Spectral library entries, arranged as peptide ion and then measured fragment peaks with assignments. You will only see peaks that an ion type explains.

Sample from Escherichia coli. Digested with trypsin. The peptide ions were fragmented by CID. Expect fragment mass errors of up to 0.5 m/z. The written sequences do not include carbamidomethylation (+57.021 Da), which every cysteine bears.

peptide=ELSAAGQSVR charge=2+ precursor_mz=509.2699
175.12 64 y1
215.14 62 a2
243.10 70 b2
312.10 66 b3-H2O
361.11 287 y3
362.07 54 y3 iso1
383.10 312 b4-H2O
384.16 56 b4-H2O iso1
388.17 188 y8^2+
454.14 552 b5-H2O
489.18 125 y4
500.08 852 precursor-H2O^2+
546.20 999 y5
547.20 189 y5 iso1
617.25 469 y6
618.24 98 y6 iso1
639.17 127 b7-H2O
640.10 48 b7-H2O iso1
688.31 142 y7
726.23 68 b8-H2O
775.26 353 y8
776.26 84 y8 iso1
How sure: 99%